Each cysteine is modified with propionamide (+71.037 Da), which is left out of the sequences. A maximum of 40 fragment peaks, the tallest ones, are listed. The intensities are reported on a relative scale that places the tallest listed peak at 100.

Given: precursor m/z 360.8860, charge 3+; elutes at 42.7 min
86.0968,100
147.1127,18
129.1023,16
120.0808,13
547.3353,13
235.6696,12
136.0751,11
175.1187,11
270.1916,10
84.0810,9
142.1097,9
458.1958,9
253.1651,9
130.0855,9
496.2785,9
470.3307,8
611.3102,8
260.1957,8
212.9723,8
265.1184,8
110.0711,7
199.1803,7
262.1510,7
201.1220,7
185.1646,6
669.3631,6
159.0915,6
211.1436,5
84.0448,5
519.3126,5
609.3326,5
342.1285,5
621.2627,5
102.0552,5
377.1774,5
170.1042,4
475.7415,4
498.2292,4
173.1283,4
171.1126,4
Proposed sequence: LRPEDPIIK [secure, 99%]
Mods: none
Chemical formula: C49H85N13O14
Intensity explained: 60%
Backbone bonds with an ion: 4 of 8
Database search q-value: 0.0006
Taxon: Bos taurus
Measured neutral mass: 1079.636 Da
Explained peaks:
147.11  y1
260.20  y2
470.33  y4
235.67  y4^2
270.19  b2
611.31  b5
129.10  y1-H2O
130.09  y1-NH3
253.17  b2-NH3
175.12  b3-H2O^2
211.14  internal PI
342.13  internal PED
498.23  internal RPED
84.04  imm E-H2O
84.08  imm K-NH3
86.10  imm L/I
102.06  imm E

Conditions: Material from Bos taurus was analysed. Conditions of this sample: strain: German Holstein; material: kidney cortex and medulla; medium: total mixed ration, 15% crude protein. Proteins were proteolysed with trypsin. Spectrometer: Q Exactive HF.